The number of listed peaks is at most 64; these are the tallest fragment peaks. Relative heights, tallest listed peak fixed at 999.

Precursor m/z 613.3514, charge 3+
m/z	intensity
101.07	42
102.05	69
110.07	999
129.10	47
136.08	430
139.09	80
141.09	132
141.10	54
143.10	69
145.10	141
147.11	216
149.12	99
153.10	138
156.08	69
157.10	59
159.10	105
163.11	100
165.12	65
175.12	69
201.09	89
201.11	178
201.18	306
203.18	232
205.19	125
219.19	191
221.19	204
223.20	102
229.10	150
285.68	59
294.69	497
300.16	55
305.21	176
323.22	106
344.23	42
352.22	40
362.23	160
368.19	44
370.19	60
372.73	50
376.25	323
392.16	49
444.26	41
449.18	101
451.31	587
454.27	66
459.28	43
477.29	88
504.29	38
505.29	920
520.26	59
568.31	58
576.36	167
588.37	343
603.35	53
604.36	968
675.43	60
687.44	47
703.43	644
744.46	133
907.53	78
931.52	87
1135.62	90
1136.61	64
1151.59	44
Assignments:
451.31,y1+ +K(itraq8)
588.37,y2+ +H
294.69,y2++
687.44,y3+ +V
344.23,y3++
744.46,y4+ +G
372.73,y4++
907.53,y5+ +Y
454.27,y5++
1135.62,y7+ +PM
568.31,y7++
376.25,b1+ +(itraq8)-A
505.29,b2+ +E
604.36,b3+ +V
703.43,b4+ +V
931.52,b6+ +PM
1151.59,b8+ +YG
477.29,a2+
576.36,a3+
675.43,a4+
129.10,int GV-CO
157.10,int GV
201.11,int PM-CO
229.10,int PM
392.16,int PMY
449.18,int PMYG
102.05,E immonium
110.07,H immonium
136.08,Y immonium
Peptide candidates: {"(itraq8)-AEVVPMYGVHK(itraq8)": "confident"}
PTMs: an iTRAQ 8-plex tag on the N-terminus and an iTRAQ 8-plex tag on K11 | Calculated monoisotopic mass: 1837.0381 Da | Error: -3.1 ppm | Stretches of unproven order: P5-M6

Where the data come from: The sample derives from Capra hircus. Sample conditions: strain: Anhui white goat; material: ovary; itraq mix: prepubertal and pubertal ovaries. Protease for the digest: trypsin. Mass spectrometer: Q Exactive HF.